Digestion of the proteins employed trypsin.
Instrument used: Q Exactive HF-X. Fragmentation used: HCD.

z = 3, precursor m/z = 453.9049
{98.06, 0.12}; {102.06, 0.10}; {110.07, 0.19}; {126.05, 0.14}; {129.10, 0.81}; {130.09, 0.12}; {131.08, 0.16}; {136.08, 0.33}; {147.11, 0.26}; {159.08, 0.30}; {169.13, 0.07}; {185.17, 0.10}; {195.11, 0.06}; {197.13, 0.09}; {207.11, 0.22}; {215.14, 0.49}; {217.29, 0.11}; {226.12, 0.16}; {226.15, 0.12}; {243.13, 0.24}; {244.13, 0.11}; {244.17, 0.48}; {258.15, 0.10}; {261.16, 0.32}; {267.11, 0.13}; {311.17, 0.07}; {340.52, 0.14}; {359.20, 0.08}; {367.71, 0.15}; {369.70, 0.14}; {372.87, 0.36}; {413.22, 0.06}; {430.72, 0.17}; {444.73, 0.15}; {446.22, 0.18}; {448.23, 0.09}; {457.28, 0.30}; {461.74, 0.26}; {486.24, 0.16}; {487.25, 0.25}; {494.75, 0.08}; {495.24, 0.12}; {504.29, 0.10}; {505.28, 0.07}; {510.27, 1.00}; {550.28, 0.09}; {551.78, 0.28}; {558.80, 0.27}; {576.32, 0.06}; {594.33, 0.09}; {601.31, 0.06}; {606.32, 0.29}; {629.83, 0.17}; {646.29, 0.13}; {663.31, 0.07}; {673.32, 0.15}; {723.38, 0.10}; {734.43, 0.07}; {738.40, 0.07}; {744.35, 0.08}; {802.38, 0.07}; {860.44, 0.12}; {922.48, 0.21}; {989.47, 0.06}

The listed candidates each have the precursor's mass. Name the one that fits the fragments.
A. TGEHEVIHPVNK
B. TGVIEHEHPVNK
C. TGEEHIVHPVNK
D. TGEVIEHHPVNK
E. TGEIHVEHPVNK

B, i.e. TGVIEHEHPVNK.

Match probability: 99%
Fragment matches: 102.06 is imm(E), 110.07 is imm(H), 129.10 is y(1)-H2O+, 130.09 is y(1)-NH3+, 131.08 is y(2)++, 147.11 is y(1)+, 159.08 is b(2)+, 244.13 is y(2)-NH3+, 258.15 is b(3)+, 261.16 is y(2)+, 311.17 is int(PVN), 430.72 is y(7)++, 448.23 is precursor-NH3+++, 457.28 is y(4)+, 486.24 is y(8)-H2O++, 495.24 is y(8)++, 550.28 is b(10)++, 551.78 is y(9)++, 594.33 is y(5)+, 601.31 is y(10)++, 629.83 is y(11)++, 723.38 is y(6)+, 860.44 is y(7)+, 989.47 is y(8)+